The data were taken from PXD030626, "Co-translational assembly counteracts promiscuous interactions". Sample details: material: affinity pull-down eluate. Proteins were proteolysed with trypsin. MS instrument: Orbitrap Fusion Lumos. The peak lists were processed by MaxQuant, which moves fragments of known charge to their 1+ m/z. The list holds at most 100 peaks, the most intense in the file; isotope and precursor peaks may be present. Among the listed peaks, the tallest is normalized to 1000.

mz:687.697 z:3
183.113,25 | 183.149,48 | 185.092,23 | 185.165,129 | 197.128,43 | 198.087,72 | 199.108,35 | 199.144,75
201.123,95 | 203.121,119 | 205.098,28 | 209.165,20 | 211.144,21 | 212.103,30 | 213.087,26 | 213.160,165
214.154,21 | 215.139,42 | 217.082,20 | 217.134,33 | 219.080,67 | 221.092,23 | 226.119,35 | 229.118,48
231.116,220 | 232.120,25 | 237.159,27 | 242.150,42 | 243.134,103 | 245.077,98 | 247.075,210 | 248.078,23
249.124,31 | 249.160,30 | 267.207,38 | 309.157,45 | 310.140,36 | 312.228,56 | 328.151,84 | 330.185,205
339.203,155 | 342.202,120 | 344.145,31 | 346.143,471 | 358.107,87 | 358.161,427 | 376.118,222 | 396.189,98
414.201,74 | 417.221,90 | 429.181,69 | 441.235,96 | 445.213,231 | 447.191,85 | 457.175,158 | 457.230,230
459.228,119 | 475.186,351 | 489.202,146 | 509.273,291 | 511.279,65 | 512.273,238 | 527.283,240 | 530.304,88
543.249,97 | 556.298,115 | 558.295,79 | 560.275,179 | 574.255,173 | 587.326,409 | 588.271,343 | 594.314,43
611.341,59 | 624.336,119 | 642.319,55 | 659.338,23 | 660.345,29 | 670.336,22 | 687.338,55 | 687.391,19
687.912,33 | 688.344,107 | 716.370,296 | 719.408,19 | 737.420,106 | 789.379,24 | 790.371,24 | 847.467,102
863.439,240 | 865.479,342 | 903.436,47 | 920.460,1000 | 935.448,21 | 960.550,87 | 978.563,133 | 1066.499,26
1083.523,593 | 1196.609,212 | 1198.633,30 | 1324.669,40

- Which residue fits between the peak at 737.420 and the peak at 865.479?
  With a residue mass of 128.059, glutamine (Q) matches the gap of 128.059.

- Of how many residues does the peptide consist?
  Number of residues: 18.

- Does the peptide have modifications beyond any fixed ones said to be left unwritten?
  None to report.

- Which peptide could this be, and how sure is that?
  * SPQTIPIQIYGFEGLNQR | confident, 99%

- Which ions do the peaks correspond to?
  m/z 417.221: y3
m/z 530.304: y4
m/z 587.326: y5
m/z 716.370: y6
m/z 863.439: y7
m/z 920.460: y8
m/z 1083.523: y9
m/z 1196.609: y10
m/z 1324.669: y11
m/z 185.092: b2
m/z 414.201: b4
m/z 527.283: b5
m/z 624.336: b6
m/z 737.420: b7
m/z 865.479: b8
m/z 978.563: b9
m/z 903.436: y8-NH3
m/z 1066.499: y9-NH3
m/z 396.189: b4-H2O
m/z 509.273: b5-H2O
m/z 719.408: b7-H2O
m/z 847.467: b8-H2O
m/z 960.550: b9-H2O
m/z 339.203: internal PIQ